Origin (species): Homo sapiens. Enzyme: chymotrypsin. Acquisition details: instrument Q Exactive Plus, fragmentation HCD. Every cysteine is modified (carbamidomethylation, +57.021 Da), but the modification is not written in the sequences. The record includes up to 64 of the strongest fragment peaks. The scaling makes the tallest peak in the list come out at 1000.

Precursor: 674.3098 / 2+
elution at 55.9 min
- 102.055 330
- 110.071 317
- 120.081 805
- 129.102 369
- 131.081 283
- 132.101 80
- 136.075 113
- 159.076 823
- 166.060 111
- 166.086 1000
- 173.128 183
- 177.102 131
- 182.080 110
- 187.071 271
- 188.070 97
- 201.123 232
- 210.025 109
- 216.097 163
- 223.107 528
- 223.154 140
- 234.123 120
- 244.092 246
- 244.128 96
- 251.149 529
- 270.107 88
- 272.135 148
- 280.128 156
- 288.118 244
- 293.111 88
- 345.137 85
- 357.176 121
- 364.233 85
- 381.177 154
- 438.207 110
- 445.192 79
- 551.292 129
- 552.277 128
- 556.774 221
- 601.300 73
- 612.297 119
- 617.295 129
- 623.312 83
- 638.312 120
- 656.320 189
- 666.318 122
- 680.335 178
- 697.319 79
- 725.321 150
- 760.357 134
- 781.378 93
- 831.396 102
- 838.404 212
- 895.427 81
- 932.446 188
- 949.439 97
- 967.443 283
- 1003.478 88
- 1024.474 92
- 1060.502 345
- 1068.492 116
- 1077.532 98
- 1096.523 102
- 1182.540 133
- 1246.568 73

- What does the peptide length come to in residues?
  A total of 14 residues.

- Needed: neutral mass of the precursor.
  1346.605 Da. Working: subtract the proton mass 1.00728 from the m/z, then multiply by 2.

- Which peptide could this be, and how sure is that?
  - TGEGATAHLETGGF (prob. 0.99)

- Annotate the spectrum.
  y1 = 166.086, y2 = 223.107, y3 = 280.128, y4 = 381.177, y7 = 760.357, y8 = 831.396, y9 = 932.446, y10 = 1003.478, y11 = 1060.502, y13 = 1246.568, b2 = 159.076, b3 = 288.118, b4 = 345.137, b8 = 725.321, b9 = 838.404, b10 = 967.443, b11 = 1068.492, b13 = 1182.540, b3-H2O = 270.107, b10-H2O = 949.439, a2 = 131.081, int GE = 187.071, int TGG = 216.097, int HL-CO = 223.154, int GEG = 244.092, int ATA = 244.128, int HL = 251.149, imm E = 102.055, imm H = 110.071, imm F = 120.081